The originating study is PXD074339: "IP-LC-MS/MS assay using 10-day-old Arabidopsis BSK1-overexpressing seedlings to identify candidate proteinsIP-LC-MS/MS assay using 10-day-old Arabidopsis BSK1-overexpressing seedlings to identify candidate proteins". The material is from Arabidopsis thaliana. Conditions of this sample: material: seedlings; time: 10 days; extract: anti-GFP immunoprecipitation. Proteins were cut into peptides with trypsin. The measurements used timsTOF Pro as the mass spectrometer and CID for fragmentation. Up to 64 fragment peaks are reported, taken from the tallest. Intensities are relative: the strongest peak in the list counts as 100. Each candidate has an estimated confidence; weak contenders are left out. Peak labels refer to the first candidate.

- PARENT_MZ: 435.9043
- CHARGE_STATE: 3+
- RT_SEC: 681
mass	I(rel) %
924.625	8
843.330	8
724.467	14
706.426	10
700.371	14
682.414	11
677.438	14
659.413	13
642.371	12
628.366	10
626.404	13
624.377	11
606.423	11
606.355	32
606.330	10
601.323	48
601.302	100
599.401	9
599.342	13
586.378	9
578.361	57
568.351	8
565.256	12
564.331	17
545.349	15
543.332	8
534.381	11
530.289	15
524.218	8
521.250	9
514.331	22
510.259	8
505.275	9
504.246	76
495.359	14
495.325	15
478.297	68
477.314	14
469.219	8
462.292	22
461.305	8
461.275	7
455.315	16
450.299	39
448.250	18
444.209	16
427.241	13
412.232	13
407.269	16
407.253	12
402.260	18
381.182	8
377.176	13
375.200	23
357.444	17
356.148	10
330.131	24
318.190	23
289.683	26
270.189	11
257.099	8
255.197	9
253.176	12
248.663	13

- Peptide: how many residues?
  Peptide length = 11 residues.

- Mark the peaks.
  - 375.200: y(3)
- 504.246: y(4)
- 601.302: y(5)
- 700.371: y(6)
- 270.189: b(2)
- 407.253: b(3)
- 478.297: b(4)
- 606.355: b(5)
- 510.259: y(9)-NH3++
- 461.275: b(4)-NH3
- 450.299: a(4)
- 578.361: a(5)
- 330.131: int(EEA)
- 356.148: int(PEE)

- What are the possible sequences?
  LRHAQVPEEAR, 99%

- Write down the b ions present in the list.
  b2, b3, b4 and b5.

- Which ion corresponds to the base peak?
  That peak, m/z 601.302, is y(5): the last 5 residues (PEEAR), charge 1+.

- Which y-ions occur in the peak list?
  y3, y4, y5 and y6.

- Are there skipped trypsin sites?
  After R2; 1 in total.